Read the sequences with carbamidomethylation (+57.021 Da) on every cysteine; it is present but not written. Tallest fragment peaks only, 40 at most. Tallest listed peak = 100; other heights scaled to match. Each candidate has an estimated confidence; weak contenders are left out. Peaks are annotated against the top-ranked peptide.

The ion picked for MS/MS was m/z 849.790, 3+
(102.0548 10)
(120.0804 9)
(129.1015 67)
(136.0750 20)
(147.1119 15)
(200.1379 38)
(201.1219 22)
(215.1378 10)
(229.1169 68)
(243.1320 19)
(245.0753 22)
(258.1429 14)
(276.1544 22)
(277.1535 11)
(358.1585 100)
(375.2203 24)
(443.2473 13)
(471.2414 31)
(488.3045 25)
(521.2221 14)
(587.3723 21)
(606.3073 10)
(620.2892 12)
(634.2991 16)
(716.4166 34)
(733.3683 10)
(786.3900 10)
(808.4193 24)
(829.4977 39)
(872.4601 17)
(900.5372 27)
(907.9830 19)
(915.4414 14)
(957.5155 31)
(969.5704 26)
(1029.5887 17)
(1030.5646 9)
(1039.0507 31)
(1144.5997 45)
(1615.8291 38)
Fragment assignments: 102.0548 (imm E), 129.1015 (y1-H2O), 136.0750 (imm Y), 147.1119 (y1), 200.1379 (AK internal), 201.1219 (a2), 215.1378 (EL-CO internal), 229.1169 (b2), 243.1320 (EL internal), 245.0753 (DE internal), 258.1429 (y2-H2O), 276.1544 (y2), 277.1535 (LY internal), 358.1585 (b3), 375.2203 (y3), 443.2473 (a4), 471.2414 (b4), 488.3045 (y4), 521.2221 (DELY internal), 587.3723 (y5), 606.3073 (a5), 634.2991 (b5), 716.4166 (y6), 733.3683 (b6), 786.3900 (b7-H2O), 808.4193 (y15^2), 829.4977 (y7), 872.4601 (y16^2), 900.5372 (y8), 907.9830 (y17^2), 957.5155 (y18^2), 1039.0507 (y19^2), 1144.5997 (y10), 1615.8291 (y15)
Call: LDELYVAKPSTSVDEALEVLVEK (99%)
Modifications: none
Chemical formula: C114H187N25O40
Share of listed intensity explained: 91%
Cleavages seen: 16 of 22
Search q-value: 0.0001
Order not fixed by the main ion series: L1-D2, P9-V13, D14-E15

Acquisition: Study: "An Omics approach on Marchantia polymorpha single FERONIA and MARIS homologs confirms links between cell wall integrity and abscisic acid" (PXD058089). Organism: Marchantia polymorpha. Conditions of this sample: run type: fraction series; material: thallus with rhizoids; pooled conditions: Tak-1, Tak-2, Mpfer-1, Mpmri-1; extract: strong cation exchange fractionation; fraction: SCX fraction 6. The digesting enzyme was trypsin. Fragmentation by HCD; spectra measured on Q Exactive Plus.